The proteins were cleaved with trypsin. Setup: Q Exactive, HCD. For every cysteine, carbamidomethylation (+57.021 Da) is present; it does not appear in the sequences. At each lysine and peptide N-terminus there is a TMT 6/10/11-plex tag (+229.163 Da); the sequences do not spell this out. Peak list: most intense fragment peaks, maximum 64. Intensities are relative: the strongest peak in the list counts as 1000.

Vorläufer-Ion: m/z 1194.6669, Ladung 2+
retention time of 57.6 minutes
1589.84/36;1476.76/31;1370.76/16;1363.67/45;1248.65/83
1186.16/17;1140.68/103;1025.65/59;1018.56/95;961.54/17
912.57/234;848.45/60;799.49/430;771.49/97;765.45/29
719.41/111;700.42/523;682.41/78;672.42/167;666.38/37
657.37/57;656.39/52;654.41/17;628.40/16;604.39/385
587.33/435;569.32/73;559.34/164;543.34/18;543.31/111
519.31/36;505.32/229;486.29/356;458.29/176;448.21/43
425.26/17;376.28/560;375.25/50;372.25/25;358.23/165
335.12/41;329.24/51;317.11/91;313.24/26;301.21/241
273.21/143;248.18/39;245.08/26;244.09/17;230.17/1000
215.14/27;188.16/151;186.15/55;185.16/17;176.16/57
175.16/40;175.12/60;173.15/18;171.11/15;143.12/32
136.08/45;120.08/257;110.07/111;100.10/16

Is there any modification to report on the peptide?
None.

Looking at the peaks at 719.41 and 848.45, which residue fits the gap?
A gap of 129.04 fits glutamate (E), residue mass 129.04.

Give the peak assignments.
230.17 intact tag; 376.28 y1; 700.42 b5; 587.33 b4; 799.49 b6; 604.39 y3; 486.29 b3; 301.21 b1; 912.57 b7; 505.32 y2; 458.29 a3; 672.42 a5; 358.23 b2; 559.34 a4; 273.21 a1; 719.41 y4; 1140.68 b9; 771.49 a6; 1018.56 y7; 1248.65 y9; 682.41 b5-H2O; 569.32 b4-H2O; 848.45 y5; 1025.65 b8; 1363.67 y10; 1589.84 y12; 143.12 GL-CO internal; 1476.76 y11; 215.14 TL internal; 245.08 ED internal; 1186.16 precursor-NH3++; 961.54 y6; 171.11 GL internal

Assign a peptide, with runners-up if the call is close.
* AGQTLVLLDTEGLEDVEK | 0.99